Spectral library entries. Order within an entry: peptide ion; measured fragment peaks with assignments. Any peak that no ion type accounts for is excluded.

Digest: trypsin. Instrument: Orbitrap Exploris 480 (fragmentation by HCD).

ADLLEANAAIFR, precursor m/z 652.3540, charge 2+
120.080   13 imm F,
158.091   3 y1-NH3+,
159.075   6 a2+,
175.118   21 y1+,
186.086   6 AN internal,
187.069   15 b2+,
199.179   14 LL-CO internal,
201.122   9 DL-CO internal,
215.137   9 LE-CO internal,
227.174   9 LL internal,
229.116   7 DL internal,
243.132   12 LE internal,
257.124   3 ANA internal,
272.158   8 a3+,
300.153   52 b3+,
305.159   4 y2-NH3+,
322.184   13 y2+,
328.158   3 ANAA internal,
342.199   5 DLL internal,
356.215   4 LLE internal,
385.242   3 a4+,
413.238   5 b4+,
435.270   7 y3+,
506.305   12 y4+,
577.341   12 y5+,
691.383   28 y6+,
762.419   63 y7+,
873.452   7 y8-H2O+,
874.441   8 y8-NH3+,
891.460   100 y8+,
1004.545   37 y9+,
1117.628   4 y10+
Confidence in the match: 0.99

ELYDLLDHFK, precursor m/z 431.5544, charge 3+
110.071   10 imm H,
120.080   43 imm F,
129.101   9 y1-H2O+,
130.085   4 y1-NH3+,
136.074   100 imm Y,
147.111   7 y1+,
215.137   15 a2+,
225.121   4 b2-H2O+,
294.179   6 y2+,
330.177   3 y5++,
366.173   5 LDH internal,
386.716   3 y6++,
400.160   5 DHF internal,
444.230   5 y7++,
546.266   12 y4+,
659.345   18 y5+,
772.430   9 y6+,
887.447   10 y7+
Confidence in the match: 0.99

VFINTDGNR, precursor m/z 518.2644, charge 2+
120.081   100 imm F,
158.092   9 y1-NH3+,
175.119   35 y1+,
219.149   76 a2+,
247.144   43 b2+,
346.183   33 y3+,
461.208   10 y4+,
562.256   22 y5+,
676.299   67 y6+,
772.348   10 y7-NH3+,
789.382   62 y7+,
936.449   17 y8+
Confidence in the match: 0.99